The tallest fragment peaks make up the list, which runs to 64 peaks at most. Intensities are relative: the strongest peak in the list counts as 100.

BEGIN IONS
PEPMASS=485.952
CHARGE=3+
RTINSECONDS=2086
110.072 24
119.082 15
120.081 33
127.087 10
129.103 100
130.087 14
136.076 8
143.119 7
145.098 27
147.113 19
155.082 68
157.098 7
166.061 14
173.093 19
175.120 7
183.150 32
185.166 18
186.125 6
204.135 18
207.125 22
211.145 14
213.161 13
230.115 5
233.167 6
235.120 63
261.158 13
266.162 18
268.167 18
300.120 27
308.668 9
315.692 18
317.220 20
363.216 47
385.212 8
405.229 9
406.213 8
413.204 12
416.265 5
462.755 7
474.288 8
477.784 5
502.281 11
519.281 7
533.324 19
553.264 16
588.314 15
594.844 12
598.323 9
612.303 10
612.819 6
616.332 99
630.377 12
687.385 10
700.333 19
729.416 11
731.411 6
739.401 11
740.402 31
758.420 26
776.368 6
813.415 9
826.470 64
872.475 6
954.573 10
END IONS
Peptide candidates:
- PGLPHKPLPSDLGK, 99%
PTMs: none | Formula: C67H110N18O18 | Matched intensity: 54% | Bond coverage: 10 of 13 | Organism: Saccharomyces cerevisiae | Measured neutral mass: 1454.834 Da | Order taken from the database: P1-G2, P4-H5, S10-D11
Fragment matches: imm(H) (110.072); a2+ (127.087); y1-H2O+ (129.103); y1-NH3+ (130.087); y1+ (147.113); b2+ (155.082); y2-H2O+ (186.125); y2+ (204.135); b3+ (268.167); int PSD (300.120); y6++ (308.668); b6++ (315.692); y3+ (317.220); int PHK (363.216); y8-NH3++ (405.229); int LPSD (413.204); a5+ (474.288); y9++ (477.784); b5+ (502.281); y5+ (519.281); y11++ (594.844); y6-H2O+ (598.323); y6+ (616.332); b6+ (630.377); y7+ (729.416); y8+ (826.470); y9+ (954.573)

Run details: In terms of species, the sample is from Saccharomyces cerevisiae. Recorded for this sample: material: mitochondria; genotype: fmp40 deletion; method: Orbitrap Exploris 480, DDA positive mode. Digestion was done with trypsin. Fragmentation type: HCD.